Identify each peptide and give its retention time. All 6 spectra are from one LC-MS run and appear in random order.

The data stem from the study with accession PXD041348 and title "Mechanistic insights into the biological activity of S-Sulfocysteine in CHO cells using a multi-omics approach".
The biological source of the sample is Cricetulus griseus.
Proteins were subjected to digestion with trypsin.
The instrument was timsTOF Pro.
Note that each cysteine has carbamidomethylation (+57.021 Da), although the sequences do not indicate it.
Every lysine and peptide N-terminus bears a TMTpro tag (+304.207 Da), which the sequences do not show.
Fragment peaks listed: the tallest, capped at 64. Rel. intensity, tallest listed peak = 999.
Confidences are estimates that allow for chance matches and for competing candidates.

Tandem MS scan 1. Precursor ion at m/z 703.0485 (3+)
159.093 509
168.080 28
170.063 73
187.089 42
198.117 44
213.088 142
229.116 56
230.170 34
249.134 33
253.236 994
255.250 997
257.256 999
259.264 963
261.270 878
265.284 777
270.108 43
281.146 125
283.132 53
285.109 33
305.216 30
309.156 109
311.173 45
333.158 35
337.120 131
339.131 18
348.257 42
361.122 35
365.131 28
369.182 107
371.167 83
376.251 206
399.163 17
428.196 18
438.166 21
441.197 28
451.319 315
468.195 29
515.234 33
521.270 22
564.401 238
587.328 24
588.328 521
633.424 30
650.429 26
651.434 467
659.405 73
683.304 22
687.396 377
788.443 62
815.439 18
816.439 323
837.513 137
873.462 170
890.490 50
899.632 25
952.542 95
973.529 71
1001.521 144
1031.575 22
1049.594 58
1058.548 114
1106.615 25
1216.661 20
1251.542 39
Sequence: APDVEGQGPDWSLK
Posterior probability: 0.99
Could also be: nothing close
Annotated peaks:
- 159.093: W immonium
- 270.108: internal GPD
- 305.216: tag ion
- 348.257: a1
- 376.251: b1
- 399.163: internal PDW
- 441.197: internal PDVE
- 451.319: y1
- 564.401: y2
- 588.328: b3
- 633.424: y3-H2O
- 651.434: y3
- 659.405: a4
- 687.396: b4
- 788.443: a5
- 816.439: b5
- 837.513: y4
- 873.462: b6
- 952.542: y5
- 973.529: a7
- 1001.521: b7
- 1031.575: y6-H2O
- 1049.594: y6
- 1058.548: b8
- 1106.615: y7
- 1216.661: y8-H2O
Elution time: 113.4 minutes

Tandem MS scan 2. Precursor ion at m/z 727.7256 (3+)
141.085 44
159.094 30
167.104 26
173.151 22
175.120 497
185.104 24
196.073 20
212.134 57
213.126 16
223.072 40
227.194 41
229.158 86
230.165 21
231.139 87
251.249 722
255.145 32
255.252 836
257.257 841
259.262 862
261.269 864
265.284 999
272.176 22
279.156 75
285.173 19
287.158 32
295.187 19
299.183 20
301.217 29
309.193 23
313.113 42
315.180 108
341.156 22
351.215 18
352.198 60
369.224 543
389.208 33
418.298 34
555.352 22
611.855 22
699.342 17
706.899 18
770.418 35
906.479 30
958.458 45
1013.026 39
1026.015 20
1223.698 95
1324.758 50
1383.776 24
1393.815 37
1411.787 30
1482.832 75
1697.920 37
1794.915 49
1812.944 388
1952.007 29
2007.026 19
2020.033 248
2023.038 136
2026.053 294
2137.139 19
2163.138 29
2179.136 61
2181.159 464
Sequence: LKEEDTSAGTGDPPR
Posterior probability: 0.99
Could also be: nothing close
Annotated peaks:
- 175.120: y1
- 255.145: y2-NH3
- 351.215: y3-H2O
- 352.198: y3-NH3
- 369.224: y3
- 418.298: b1
- 699.342: y7
- 770.418: b9 2+
- 958.458: y10
- 1223.698: b5
- 1324.758: b6
- 1411.787: b7
- 1482.832: b8
- 1697.920: b11
- 1794.915: b12-H2O
- 1812.944: b12
- 2007.026: b14
- 2181.159: precursor
Elution time: 64.3 minutes

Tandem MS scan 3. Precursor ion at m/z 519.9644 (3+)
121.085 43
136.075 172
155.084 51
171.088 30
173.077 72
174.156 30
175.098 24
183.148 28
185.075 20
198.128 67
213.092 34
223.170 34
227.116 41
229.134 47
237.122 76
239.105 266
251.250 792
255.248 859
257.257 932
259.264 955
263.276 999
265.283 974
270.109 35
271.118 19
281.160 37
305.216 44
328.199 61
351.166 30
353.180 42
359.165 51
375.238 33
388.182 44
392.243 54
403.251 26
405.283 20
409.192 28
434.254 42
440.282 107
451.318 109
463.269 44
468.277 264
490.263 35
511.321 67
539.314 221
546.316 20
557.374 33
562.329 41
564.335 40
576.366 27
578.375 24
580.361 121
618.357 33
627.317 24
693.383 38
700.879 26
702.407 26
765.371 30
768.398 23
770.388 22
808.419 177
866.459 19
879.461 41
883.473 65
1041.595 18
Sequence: YAPGDAVEK
Posterior probability: 0.99
Could also be: nothing close
Annotated peaks:
- 136.075: Y immonium
- 305.216: tag ion
- 440.282: a1
- 451.318: y1
- 468.277: b1
- 511.321: a2
- 539.314: b2
- 580.361: y2
- 618.357: b3-H2O
- 693.383: b4
- 808.419: b5
- 879.461: b6
Elution time: 77.2 minutes

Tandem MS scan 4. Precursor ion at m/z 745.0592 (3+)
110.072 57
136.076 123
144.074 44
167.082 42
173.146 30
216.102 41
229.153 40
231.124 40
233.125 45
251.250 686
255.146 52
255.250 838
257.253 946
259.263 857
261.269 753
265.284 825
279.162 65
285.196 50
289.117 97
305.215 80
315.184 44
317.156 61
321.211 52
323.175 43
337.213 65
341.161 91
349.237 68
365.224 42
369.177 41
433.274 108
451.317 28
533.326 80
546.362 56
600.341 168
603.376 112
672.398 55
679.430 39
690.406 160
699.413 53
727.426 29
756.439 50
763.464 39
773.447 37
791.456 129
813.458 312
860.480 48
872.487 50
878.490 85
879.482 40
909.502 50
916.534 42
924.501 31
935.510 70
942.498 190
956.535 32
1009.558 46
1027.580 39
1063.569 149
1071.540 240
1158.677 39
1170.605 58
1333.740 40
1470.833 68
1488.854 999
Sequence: QLGSTSGQVEEGGVSAGLPR
Posterior probability: 0.99
Could also be: nothing close
Annotated peaks:
- 255.146: y2-NH3
- 305.215: tag ion
- 433.274: b1
- 546.362: b2
- 600.341: y6
- 603.376: b3
- 672.398: b4-H2O
- 690.406: b4
- 699.413: y7
- 756.439: y8
- 763.464: a5
- 773.447: b5-H2O
- 791.456: b5
- 813.458: y9
- 860.480: b6-H2O
- 878.490: b6
- 924.501: y10-H2O
- 935.510: b7
- 942.498: y10
- 1063.569: b8
- 1071.540: y11
- 1170.605: y12
Elution time: 90.7 minutes

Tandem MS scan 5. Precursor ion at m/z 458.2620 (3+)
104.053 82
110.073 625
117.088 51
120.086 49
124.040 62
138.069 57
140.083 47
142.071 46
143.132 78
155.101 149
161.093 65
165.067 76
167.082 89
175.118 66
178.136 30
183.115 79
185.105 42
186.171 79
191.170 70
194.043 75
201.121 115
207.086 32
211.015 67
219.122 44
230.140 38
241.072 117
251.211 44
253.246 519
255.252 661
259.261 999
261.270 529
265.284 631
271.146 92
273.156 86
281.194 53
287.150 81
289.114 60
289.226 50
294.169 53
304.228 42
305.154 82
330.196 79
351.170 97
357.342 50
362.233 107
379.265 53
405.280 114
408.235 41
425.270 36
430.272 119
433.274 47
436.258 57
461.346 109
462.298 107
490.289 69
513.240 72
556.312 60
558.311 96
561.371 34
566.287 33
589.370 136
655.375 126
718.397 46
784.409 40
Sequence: GQVEVMLHR
Posterior probability: 0.99
Could also be: nothing close
Annotated peaks:
- 104.053: M immonium
- 110.073: H immonium
- 175.118: y1
- 362.233: b1
- 408.235: y3-NH3
- 425.270: y3
- 462.298: a2
- 490.289: b2
- 556.312: y4
- 561.371: a3
- 589.370: b3
- 655.375: y5
- 718.397: b4
- 784.409: y6
Elution time: 70.1 minutes

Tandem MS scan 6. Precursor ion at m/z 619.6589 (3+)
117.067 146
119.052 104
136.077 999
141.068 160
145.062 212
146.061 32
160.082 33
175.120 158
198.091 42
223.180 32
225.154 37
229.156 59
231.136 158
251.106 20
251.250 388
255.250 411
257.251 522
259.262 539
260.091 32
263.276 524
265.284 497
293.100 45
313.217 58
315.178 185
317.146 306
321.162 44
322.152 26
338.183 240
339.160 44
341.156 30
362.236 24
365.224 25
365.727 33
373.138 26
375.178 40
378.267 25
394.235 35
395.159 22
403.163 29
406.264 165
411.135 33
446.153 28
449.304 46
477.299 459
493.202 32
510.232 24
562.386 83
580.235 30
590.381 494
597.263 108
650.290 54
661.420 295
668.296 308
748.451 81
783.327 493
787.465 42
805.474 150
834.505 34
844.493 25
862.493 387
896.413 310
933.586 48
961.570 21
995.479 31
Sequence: TALASGGVLDASGDYR
Posterior probability: 0.99
Could also be: nothing close
Annotated peaks:
- 117.067: internal SG-CO
- 136.077: Y immonium
- 145.062: internal SG
- 175.120: y1
- 338.183: y2
- 378.267: a1
- 406.264: b1
- 449.304: a2
- 477.299: b2
- 493.202: y4-NH3
- 510.232: y4
- 562.386: a3
- 580.235: y5-NH3
- 590.381: b3
- 597.263: y5
- 650.290: y6-H2O
- 661.420: b4
- 668.296: y6
- 748.451: b5
- 783.327: y7
- 787.465: b6-H2O
- 805.474: b6
- 834.505: a7
- 844.493: b7-H2O
- 862.493: b7
- 896.413: y8
- 961.570: b8
- 995.479: y9
Elution time: 99.0 minutes